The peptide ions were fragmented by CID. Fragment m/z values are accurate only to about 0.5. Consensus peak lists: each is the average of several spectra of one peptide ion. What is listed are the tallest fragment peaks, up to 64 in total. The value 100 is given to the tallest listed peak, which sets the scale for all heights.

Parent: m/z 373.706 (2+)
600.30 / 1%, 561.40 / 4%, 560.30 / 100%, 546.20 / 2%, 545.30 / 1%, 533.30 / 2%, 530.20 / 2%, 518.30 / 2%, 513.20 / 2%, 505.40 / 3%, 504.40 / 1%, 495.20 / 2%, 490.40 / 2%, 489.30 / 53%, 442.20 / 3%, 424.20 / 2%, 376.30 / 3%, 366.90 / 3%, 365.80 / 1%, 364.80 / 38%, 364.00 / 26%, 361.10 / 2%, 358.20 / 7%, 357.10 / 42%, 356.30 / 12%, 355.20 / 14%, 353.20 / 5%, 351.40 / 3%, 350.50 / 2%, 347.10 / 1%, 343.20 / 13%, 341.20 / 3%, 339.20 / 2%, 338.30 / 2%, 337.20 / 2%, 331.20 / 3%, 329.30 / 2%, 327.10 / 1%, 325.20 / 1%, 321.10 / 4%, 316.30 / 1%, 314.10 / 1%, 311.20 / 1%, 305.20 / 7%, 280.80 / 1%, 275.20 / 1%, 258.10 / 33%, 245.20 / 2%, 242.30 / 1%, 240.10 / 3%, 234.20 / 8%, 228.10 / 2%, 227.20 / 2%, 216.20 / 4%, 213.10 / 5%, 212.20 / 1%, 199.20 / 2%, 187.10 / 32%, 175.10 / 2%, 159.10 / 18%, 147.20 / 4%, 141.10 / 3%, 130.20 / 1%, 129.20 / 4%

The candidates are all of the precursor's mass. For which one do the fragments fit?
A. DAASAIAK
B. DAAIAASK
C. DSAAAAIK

B, which is DAAIAASK. Series b and y, matched ions: 10 for A, 14 for B and 4 for C.

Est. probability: 99%
Peak assignments: {"147.20": "y1", "234.20": "y2", "305.20": "y3", "376.30": "y4", "489.30": "y5", "560.30": "y6", "187.10": "b2", "258.10": "b3", "442.20": "b5", "513.20": "b6", "129.20": "y1-H2O", "216.20": "y2-H2O", "240.10": "b3-H2O", "353.20": "b4-H2O", "159.10": "a2", "343.20": "a4", "364.80": "p-H2O(2+)", "490.40": "y5 M+1", "561.40": "y6 M+1"}